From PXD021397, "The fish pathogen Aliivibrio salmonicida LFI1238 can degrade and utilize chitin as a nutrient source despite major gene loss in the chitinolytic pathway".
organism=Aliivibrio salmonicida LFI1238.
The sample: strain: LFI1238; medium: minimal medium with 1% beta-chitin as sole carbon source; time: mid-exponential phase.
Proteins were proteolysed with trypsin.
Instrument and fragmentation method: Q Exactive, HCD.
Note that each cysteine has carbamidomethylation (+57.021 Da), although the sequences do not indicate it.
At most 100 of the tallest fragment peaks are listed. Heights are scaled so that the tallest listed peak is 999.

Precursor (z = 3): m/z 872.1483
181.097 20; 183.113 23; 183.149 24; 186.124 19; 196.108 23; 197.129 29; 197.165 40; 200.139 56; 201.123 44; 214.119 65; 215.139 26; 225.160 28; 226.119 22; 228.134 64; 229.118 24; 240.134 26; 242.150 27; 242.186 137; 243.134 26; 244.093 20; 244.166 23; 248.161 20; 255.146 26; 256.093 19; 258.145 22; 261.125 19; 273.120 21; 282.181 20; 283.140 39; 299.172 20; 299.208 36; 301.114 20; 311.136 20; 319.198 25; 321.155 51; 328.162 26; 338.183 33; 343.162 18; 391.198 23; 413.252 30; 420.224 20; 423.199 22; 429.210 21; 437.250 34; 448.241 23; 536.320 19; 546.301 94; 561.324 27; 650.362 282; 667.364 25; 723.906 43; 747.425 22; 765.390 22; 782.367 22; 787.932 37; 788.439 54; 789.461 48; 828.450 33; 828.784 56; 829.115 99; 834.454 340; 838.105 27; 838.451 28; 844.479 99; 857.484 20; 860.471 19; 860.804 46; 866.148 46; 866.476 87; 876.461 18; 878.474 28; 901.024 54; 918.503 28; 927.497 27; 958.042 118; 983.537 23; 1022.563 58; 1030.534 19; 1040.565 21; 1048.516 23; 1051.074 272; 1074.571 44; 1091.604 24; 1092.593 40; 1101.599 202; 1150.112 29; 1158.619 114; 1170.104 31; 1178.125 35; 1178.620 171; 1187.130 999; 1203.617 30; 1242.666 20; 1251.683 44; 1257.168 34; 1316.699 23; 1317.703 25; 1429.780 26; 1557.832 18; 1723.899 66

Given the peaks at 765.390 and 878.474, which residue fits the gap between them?
The distance between the peaks is 113.084, which fits the residue mass of leucine or isoleucine (L/I), 113.084.

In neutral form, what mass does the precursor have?
The value is 2613.423 Da, the product of (m/z − 1.00728) and 3.

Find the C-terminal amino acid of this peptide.
Arginine, symbol R.

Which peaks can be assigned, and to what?
186.12 is KG internal, 200.14 is NL-CO internal, 201.12 is LD-CO internal, 214.12 is NV internal, 215.14 is LE-CO internal, 225.16 is b2-NH3, 228.13 is NL internal, 229.12 is LD internal, 242.15 is LQ internal, 242.19 is b2, 243.13 is LE internal, 244.09 is EN internal, 273.12 is GNT internal, 282.18 is b3-NH3, 299.21 is b3, 301.11 is GEN internal, 321.16 is y2-NH3, 338.18 is y2, 343.16 is LDN internal, 413.25 is b4, 420.22 is y3-NH3, 437.25 is y3, 536.32 is y4, 546.30 is y9^2, 650.36 is y5, 667.36 is y11^2, 723.91 is y12^2, 765.39 is y6, 787.93 is y13^2, 788.44 is y13^2 M+1, 834.45 is y22^3, 844.48 is y14^2, 860.47 is y7-H2O, 866.15 is precursor-H2O^3, 866.48 is precursor-NH3^3, 878.47 is y7, 901.02 is y15^2, 927.50 is b9, 958.04 is y16^2, 1022.56 is y17^2, 1040.57 is b10, 1051.07 is y18^2, 1074.57 is y9-NH3, 1091.60 is y9, 1092.59 is y19-H2O^2, 1101.60 is y19^2, 1150.11 is y20-NH3^2, 1158.62 is y20^2, 1178.13 is y21-H2O^2, 1178.62 is y21-NH3^2, 1187.13 is y21^2, 1203.62 is y10-NH3, 1242.67 is y22-NH3^2, 1316.70 is y11-NH3, 1317.70 is y11-NH3 M+1, 1429.78 is y12-NH3, 1557.83 is y13-NH3

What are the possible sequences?
IKGNTGENLLQLLEGRLDNVVYR, almost certain